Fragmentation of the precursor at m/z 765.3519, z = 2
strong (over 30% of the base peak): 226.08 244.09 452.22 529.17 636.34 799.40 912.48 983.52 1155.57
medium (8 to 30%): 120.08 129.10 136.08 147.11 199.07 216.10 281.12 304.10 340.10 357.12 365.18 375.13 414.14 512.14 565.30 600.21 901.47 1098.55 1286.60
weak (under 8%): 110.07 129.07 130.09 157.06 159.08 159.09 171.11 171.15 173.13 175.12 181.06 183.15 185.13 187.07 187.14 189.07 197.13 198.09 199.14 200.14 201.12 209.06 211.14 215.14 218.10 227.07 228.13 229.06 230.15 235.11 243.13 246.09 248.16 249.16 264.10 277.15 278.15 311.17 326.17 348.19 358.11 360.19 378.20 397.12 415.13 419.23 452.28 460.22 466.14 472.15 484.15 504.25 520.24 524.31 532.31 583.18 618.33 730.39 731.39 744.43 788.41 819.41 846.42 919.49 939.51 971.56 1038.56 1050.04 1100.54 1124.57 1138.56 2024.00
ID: ENMGDAIYALSSMK
Certainty: 0.99
Alternatives: none in contention
Formula: C64H104N16O23S2 | Monoisotopic mass: 1528.6902 Da | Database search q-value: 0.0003 | Precursor neutral mass: 1528.689 Da
Interpreted peaks: 799.40 is y7; 1155.57 is y11; 244.09 is b2; 226.08 is b2-H2O; 452.22 is y4; 912.48 is y8; 983.52 is y9; 529.17 is b5-H2O; 636.34 is y6; 600.21 is b6-H2O; 129.10 is y1-H2O; 357.12 is b3-H2O; 565.30 is y5; 1286.60 is y12; 304.10 is int. MGD; 136.08 is imm Y; 1098.55 is y10; 365.18 is y3; 147.11 is y1; 375.13 is b3; 414.14 is b4-H2O; 216.10 is a2; 278.15 is y2; 348.19 is int. AIY; 130.09 is y1-NH3; 227.07 is b2-NH3; 249.16 is int. IY-CO; 201.12 is int. LS; 358.11 is b3-NH3; 246.09 is int. NM; 218.10 is int. NM-CO; 277.15 is int. IY; 189.07 is int. MG; 419.23 is int. AIYA; 235.11 is int. YA; 173.13 is int. LS-CO; 185.13 is int. AI; 187.07 is int. DA; 618.33 is y6-H2O; 159.08 is int. DA-CO

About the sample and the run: Organism(s): Nematostella vectensis. The peptides come from proteins digested with trypsin. The mass spectrometer was Q Exactive. The software merged each recognised isotope cluster into one peak at charge 1.